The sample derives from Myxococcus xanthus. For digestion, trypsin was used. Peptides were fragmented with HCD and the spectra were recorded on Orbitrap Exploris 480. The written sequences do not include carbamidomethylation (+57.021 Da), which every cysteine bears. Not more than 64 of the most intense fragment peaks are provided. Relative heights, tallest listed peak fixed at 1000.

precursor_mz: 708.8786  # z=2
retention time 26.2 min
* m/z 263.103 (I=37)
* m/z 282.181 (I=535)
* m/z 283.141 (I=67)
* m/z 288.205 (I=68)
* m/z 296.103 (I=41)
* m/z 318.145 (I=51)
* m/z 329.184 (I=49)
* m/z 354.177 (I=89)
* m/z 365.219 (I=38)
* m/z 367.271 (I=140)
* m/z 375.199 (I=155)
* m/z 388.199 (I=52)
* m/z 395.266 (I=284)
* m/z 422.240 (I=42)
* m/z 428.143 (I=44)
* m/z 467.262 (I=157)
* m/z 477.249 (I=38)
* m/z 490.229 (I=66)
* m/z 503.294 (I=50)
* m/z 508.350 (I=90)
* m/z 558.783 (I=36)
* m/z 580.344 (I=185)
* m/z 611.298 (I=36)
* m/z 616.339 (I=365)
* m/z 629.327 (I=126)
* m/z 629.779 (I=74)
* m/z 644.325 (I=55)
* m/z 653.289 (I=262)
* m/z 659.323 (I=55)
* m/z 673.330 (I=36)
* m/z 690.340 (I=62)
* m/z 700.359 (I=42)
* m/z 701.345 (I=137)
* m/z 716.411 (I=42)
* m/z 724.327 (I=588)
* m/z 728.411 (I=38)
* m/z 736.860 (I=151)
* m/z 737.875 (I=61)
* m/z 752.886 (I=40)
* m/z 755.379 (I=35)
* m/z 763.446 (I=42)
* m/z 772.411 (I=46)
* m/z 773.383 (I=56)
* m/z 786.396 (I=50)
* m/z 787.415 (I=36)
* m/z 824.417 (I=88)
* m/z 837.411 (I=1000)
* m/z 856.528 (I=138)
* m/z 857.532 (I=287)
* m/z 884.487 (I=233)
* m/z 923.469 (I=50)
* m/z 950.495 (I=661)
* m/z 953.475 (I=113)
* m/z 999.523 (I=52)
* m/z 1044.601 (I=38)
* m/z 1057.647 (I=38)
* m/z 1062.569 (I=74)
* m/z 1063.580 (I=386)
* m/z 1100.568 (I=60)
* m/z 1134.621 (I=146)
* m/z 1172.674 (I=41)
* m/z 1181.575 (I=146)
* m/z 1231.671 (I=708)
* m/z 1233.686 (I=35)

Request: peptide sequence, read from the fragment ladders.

Precursor m/z 708.8786, charge 2+, neutral mass 1415.743 Da.

y series, read from the C-terminus, starting from water plus a proton (19.018):
y ion 375.199: +356.181 = unidentified residues
y ion 490.229: +115.030 = D
y ion 653.289: +163.060 = Y
y ion 724.327: +71.038 = A
y ion 837.411: +113.084 = L/I
y ion 950.495: +113.084 = L/I
y ion 1063.580: +113.085 = L/I
y ion 1134.621: +71.041 = A
y ion 1231.671: +97.050 = P
Last y ion to whole peptide (MH+): 185.08 = a mass that would fit A + N, or G + Q

b ions: N-terminus first, starting mass one proton (1.007):
b ion 283.141: +282.134 = unidentified residues
b ion 354.177: +71.036 = A
b ion 467.262: +113.085 = L/I
b ion 580.344: +113.082 = L/I

From these steps alone: <gap 185.08>PALLLAYD<gap 356.181>. L stands for leucine or isoleucine, which have the same mass.

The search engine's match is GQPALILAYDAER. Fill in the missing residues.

Gap 185.08 -> GQ (185.080)
Gap 356.181 -> AER (356.181)
Whole peptide: calculated 1415.741 Da, measured 1415.743.

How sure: secure
Peak assignments: 837.411 y7, 1231.671 y11, 950.495 y8, 724.327 y6, 282.181 PAL internal, 1063.580 y9, 616.339 y11^2, 395.266 PALI internal, 653.289 y5, 580.344 b6, 467.262 b5, 375.199 y3, 1134.621 y10, 508.350 PALIL internal, 354.177 b4, 283.141 b3, 490.229 y4, 700.359 p-17^2